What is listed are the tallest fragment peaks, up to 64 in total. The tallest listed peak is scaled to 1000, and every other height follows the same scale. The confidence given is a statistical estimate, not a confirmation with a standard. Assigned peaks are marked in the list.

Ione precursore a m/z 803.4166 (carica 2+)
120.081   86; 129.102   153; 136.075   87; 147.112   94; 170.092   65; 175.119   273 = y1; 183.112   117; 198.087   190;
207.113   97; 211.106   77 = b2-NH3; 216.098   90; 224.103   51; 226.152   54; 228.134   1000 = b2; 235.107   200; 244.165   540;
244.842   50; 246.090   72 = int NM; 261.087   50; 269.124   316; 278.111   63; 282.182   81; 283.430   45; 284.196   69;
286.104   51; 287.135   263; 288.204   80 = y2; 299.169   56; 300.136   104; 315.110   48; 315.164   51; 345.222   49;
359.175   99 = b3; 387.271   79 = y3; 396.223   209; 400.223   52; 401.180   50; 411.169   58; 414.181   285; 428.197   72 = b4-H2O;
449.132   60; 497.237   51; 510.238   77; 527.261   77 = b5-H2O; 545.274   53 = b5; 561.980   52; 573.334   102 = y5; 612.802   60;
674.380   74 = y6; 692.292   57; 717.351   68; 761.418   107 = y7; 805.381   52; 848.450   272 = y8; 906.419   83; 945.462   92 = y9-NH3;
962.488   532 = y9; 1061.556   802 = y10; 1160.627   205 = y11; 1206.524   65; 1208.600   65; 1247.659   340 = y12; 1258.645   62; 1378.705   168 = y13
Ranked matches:
* INMSVVNSSTGEVLR - 99%
Chemical formula: C66H116N20O24S; Precursor mass error: -0.3 ppm; Bonds covered: 12 of 14; From protein: UBC core domain-containing protein (TRIADDRAFT_63282, B3RVT1); Location: 85-99; Neutral mass: 1604.819 Da

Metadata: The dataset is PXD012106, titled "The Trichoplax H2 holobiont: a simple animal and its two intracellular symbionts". The specimen is from Trichoplax sp. H2. Recorded for this sample: material: whole animals. Proteins were proteolysed with trypsin. Instrument: Q Exactive (fragmentation by HCD).